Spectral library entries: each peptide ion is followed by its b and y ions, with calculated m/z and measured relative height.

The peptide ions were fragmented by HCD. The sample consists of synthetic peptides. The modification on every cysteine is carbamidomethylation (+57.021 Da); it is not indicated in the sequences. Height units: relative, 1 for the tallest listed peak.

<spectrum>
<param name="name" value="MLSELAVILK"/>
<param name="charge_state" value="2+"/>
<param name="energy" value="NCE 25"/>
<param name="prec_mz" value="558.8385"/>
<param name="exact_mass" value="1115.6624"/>
<mz_array>147.113 245.132 260.197 332.164 373.281 436.776 461.206 472.349 493.318 543.386 574.291 645.328 656.471 744.396 785.513 857.480 872.545 970.564 985.629</mz_array>
<intensity_array>0.03 0.42 0.03 0.04 0.04 0.02 0.02 0.03 0.03 0.09 0.01 0.01 0.10 0.01 0.09 0.01 1.00 0.01 0.15</intensity_array>
<ion>"y1+" "b2+" "y2+" "b3+" "y3+" "y8++" "b4+" "y4+" "y9++" "y5+" "b5+" "b6+" "y6+" "b7+" "y7+" "b8+" "y8+" "b9+" "y9+"</ion>
</spectrum>

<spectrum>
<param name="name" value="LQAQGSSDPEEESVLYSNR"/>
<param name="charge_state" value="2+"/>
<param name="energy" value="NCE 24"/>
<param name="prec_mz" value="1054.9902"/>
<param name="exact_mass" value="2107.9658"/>
<mz_array>175.119 242.150 289.162 313.187 376.194 441.246 498.267 539.257 585.299 652.341 661.815 672.331 751.410 787.358 834.871 838.442 898.900 934.419 967.484 998.448 1013.453 1096.527 1142.496 1271.539 1322.622 1358.571 1437.649 1457.639 1524.681 1570.723 1611.713 1668.735 1733.786 1796.793 1867.830</mz_array>
<intensity_array>0.06 0.38 0.06 0.21 0.52 0.21 0.07 0.48 0.09 0.52 0.03 0.04 0.10 0.40 0.04 0.20 0.18 0.48 0.13 0.06 0.06 0.11 0.05 0.05 1.00 0.03 0.23 0.08 0.23 0.10 0.15 0.35 0.06 0.06 0.07</intensity_array>
<ion>"y1+" "b2+" "y2+" "b3+" "y3+" "b4+" "b5+" "y4+" "b6+" "y5+" "y11++" "b7+" "y6+" "b8+" "y15++" "y7+" "y16++" "y17++" "y8+" "y18++" "b10+" "y9+" "b11+" "b12+" "y11+" "b13+" "y12+" "b14+" "y13+" "b15+" "y14+" "y15+" "b16+" "y16+" "y17+"</ion>
</spectrum>

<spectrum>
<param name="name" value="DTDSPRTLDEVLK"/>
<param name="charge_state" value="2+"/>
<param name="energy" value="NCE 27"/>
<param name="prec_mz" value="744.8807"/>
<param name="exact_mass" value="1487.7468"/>
<mz_array>147.113 260.197 359.265 488.308 579.330 687.367 1001.453 1130.496 1229.564 1342.649</mz_array>
<intensity_array>0.64 0.65 0.16 0.53 1.00 0.83 0.55 0.78 0.91 0.84</intensity_array>
<ion>"y1+" "y2+" "y3+" "y4+" "y10++" "y12++" "b9+" "b10+" "b11+" "b12+"</ion>
</spectrum>

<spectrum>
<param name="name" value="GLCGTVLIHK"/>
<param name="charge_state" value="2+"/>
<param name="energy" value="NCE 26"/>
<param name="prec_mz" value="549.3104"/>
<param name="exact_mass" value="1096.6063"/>
<mz_array>147.113 171.113 284.172 331.143 384.242 388.165 397.256 464.258 489.213 510.340 520.800 588.281 609.408 701.365 710.456 767.477 814.449 927.508 951.508</mz_array>
<intensity_array>0.08 0.13 0.17 0.17 0.01 0.02 0.07 1.00 0.03 0.09 0.06 0.02 0.10 0.03 0.09 0.46 0.02 0.35 0.06</intensity_array>
<ion>"y1+" "b2+" "y2+" "b3+" "y7++" "b4+" "y3+" "y8++" "b5+" "y4+" "y9++" "b6+" "y5+" "b7+" "y6+" "y7+" "b8+" "y8+" "b9+"</ion>
</spectrum>

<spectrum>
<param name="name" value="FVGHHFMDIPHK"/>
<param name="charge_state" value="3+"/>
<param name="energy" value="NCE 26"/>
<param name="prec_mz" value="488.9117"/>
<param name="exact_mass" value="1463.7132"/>
<mz_array>147.113 191.116 247.144 284.172 363.180 381.224 441.224 444.226 486.213 494.309 512.755 542.755 578.283 581.285 609.336 609.795 659.330 740.376 887.444 1024.503 1084.503</mz_array>
<intensity_array>0.22 0.02 0.16 0.07 0.03 0.18 0.04 0.08 0.09 0.10 0.16 0.06 0.10 0.13 0.13 1.00 0.41 0.10 0.10 0.06 0.04</intensity_array>
<ion>"y1+" "y3++" "b2+" "y2+" "b6++" "y3+" "b4+" "y7++" "b8++" "y4+" "y8++" "b9++" "b5+" "y9++" "y5+" "y10++" "y11++" "y6+" "y7+" "y8+" "b9+"</ion>
</spectrum>

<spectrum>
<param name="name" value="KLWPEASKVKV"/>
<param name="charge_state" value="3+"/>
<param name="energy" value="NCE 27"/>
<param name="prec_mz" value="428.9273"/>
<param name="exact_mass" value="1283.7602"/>
<mz_array>118.086 242.186 246.181 280.692 316.211 345.250 428.266 429.258 473.345 520.300 522.298 525.318 560.377 584.348 631.414 654.361 725.398 760.456 857.509</mz_array>
<intensity_array>0.13 0.06 0.17 0.03 0.13 0.07 0.31 1.00 0.07 0.03 0.26 0.13 0.19 0.04 0.25 0.20 0.06 0.12 0.42</intensity_array>
<ion>"y1+" "b2+" "y2+" "y5++" "y6++" "y3+" "b3+" "y8++" "y4+" "b9++" "y9++" "b4+" "y5+" "b10++" "y6+" "b5+" "b6+" "y7+" "y8+"</ion>
</spectrum>

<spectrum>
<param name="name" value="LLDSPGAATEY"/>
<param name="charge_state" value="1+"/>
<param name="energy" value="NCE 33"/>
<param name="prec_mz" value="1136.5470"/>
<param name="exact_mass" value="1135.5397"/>
<mz_array>182.081 227.175 311.124 342.202 412.171 429.234 483.209 526.287 554.246 583.309 654.346 708.320 725.383 795.352 826.430 955.473</mz_array>
<intensity_array>0.01 0.18 0.06 0.17 0.13 0.13 0.07 0.05 0.01 0.04 0.15 1.00 0.13 0.05 0.06 0.02</intensity_array>
<ion>"y1+" "b2+" "y2+" "b3+" "y3+" "b4+" "y4+" "b5+" "y5+" "b6+" "b7+" "y7+" "b8+" "y8+" "b9+" "b10+"</ion>
</spectrum>

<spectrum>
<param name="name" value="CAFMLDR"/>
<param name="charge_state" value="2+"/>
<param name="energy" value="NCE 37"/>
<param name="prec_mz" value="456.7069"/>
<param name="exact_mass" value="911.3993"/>
<mz_array>175.119 232.075 290.146 379.143 403.230 534.270 681.339 752.376</mz_array>
<intensity_array>0.89 0.41 0.14 0.21 0.38 0.65 1.00 0.31</intensity_array>
<ion>"y1+" "b2+" "y2+" "b3+" "y3+" "y4+" "y5+" "y6+"</ion>
</spectrum>

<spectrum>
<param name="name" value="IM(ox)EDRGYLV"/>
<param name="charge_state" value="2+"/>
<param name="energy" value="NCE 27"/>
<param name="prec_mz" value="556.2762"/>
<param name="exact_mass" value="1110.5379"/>
<mz_array>118.086 231.170 261.127 390.169 441.195 497.737 499.734 607.356 661.297 718.319 722.383 851.426 881.382 994.466 998.461</mz_array>
<intensity_array>0.17 0.28 0.19 0.03 0.53 0.36 0.09 0.02 0.03 0.04 0.10 0.86 1.00 0.43 0.47</intensity_array>
<ion>"y1+" "y2+" "b2+" "b3+" "b7++" "b8++" "y8++" "y5+" "b5+" "b6+" "y6+" "y7+" "b7+" "b8+" "y8+"</ion>
</spectrum>